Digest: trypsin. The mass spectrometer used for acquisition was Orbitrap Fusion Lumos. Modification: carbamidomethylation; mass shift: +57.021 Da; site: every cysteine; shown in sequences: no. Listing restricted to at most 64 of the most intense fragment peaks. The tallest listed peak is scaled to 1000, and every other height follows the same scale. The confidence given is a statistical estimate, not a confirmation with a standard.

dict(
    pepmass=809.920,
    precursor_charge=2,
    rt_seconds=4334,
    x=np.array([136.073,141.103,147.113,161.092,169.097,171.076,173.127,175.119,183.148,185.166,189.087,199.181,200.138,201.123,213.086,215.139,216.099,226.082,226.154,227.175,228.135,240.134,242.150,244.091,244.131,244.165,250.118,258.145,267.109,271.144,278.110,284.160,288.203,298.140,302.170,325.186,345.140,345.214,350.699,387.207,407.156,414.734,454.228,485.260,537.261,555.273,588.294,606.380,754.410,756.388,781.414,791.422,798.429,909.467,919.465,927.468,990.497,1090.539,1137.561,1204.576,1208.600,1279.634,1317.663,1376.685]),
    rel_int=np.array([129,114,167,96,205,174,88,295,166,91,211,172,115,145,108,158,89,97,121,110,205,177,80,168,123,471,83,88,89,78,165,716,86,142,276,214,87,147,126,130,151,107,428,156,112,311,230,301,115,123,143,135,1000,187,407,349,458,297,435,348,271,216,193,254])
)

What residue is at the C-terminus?
It is lysine (K).

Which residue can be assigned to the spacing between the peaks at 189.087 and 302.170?
They sit 113.083 apart, and that matches leucine or isoleucine (L/I) (residue mass 113.084).

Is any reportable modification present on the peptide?
Modifications to report: none.

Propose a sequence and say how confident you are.
TSIINYEPINETPK (confident)

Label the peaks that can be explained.
136.073 (imm(Y)), 147.113 (y1), 161.092 (a2), 171.076 (b2-H2O), 189.087 (b2), 226.154 (y2-H2O), 244.165 (y2), 284.160 (b3-H2O), 302.170 (b3), 325.186 (PIN internal), 345.140 (NET internal), 345.214 (y3), 407.156 (NYE internal), 454.228 (EPIN internal), 537.261 (y9-NH3++), 555.273 (PINET internal), 588.294 (y5), 781.414 (y7-NH3), 798.429 (y7), 909.467 (y8-H2O), 927.468 (y8), 1090.539 (y9), 1204.576 (y10), 1317.663 (y11)

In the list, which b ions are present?
b2 and b3.

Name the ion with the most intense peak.
m/z 798.429 is y7: the last 7 residues (PINETPK), charge 1+.